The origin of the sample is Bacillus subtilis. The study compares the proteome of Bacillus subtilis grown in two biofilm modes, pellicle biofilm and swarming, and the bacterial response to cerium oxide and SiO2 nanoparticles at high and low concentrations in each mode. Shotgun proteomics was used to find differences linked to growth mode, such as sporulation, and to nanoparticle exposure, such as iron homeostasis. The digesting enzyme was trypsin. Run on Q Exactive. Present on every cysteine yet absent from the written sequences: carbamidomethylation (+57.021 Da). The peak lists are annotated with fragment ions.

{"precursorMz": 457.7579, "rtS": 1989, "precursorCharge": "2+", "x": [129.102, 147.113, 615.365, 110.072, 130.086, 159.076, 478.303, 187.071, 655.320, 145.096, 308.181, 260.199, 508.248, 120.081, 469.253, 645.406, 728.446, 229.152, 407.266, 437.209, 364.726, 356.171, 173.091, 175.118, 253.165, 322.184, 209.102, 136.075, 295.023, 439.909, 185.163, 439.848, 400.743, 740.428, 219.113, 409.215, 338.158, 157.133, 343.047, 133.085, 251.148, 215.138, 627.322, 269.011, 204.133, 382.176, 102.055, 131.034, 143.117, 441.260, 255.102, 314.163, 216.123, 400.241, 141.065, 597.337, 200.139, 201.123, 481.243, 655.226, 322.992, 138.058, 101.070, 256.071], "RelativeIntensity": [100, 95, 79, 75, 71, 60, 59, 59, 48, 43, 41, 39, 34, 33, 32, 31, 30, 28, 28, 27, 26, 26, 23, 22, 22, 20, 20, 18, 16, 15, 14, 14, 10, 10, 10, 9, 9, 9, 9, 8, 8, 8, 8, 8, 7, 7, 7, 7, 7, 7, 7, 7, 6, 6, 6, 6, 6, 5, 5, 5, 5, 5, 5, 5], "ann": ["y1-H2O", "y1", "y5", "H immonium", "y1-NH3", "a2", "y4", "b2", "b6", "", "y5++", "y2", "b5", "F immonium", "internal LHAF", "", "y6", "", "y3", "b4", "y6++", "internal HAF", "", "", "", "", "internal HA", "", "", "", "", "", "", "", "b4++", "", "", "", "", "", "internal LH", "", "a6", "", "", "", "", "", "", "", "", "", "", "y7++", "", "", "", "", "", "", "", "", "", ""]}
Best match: DALHAFLK
How sure: almost certain
Not ruled out: none in contention
Mass error: -1.0 ppm
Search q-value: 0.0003
Protein match: Argininosuccinate synthase (argG, O34347)
Neutral mass: 913.501 Da